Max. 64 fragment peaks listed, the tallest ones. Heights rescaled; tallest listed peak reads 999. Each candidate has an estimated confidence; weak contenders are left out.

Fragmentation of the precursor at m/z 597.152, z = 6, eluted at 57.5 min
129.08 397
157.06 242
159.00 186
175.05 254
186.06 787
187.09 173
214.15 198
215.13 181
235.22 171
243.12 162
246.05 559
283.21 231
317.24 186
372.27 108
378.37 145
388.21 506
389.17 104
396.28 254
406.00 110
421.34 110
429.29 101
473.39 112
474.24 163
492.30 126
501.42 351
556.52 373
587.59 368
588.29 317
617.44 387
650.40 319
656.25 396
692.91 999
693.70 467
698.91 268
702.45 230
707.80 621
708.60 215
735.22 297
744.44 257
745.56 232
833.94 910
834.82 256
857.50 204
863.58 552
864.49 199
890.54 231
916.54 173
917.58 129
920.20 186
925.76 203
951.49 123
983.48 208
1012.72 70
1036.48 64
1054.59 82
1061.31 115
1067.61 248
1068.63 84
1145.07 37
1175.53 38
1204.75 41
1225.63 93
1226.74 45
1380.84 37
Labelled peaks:
y1-H2O 157.06
y1 175.05
y2 246.05
y3 317.24
y4 388.21
y4 iso1 389.17
y8 2+ 429.29
b8 2+ or b4-H2O 474.24
b4 492.30
y5 501.42
y20 3+ 707.80
y7 744.44
y8 857.50
y16 2+ 863.58
y17 2+ 920.20
y19 2+ 1012.72
y20 2+ 1061.31
y10 1067.61
y10 iso1 1068.63
b11-NH3 1175.53
y11 1204.75
Proposed peptide: QESFTKEPTSGPPAPGKLPHISSHPLLQDLAAAR
Certainty: 99%
Calculated mass: 3576.8689 Da; Bond coverage: 14 of 33; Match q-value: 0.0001; Organism: Mus musculus; Neutral mass: 3576.868 Da; Order not fixed by the main ion series: Q1-F4, T5-A14, G16-K17, P19-S23, P25-L26, Q28-D29

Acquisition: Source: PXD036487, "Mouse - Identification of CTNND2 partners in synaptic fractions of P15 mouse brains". The sample originates from Mus musculus. Experimental condition: strain: Swiss; material: brain synaptic membrane fraction; time: postnatal day 15. Digestion of the proteins employed trypsin. The spectra come from Orbitrap Fusion, and fragmentation was by HCD. Fragment m/z values are accurate only to about 0.5.